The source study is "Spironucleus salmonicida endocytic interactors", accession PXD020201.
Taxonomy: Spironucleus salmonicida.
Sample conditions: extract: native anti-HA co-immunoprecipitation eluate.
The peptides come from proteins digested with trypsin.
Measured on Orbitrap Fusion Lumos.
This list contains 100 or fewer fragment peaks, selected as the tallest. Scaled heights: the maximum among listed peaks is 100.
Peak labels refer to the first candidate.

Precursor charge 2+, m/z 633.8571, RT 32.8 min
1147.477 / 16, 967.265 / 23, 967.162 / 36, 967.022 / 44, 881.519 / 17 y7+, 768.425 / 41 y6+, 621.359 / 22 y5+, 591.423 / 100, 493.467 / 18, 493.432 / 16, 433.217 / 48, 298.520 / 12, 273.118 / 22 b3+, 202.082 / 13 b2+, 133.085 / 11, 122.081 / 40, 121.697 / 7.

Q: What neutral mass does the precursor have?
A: 1265.700 Da [(m/z − 1.00728) × 2].

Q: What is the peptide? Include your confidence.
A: NSALIFPYTLK
Estimated probability: 99%

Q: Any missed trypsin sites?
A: None present.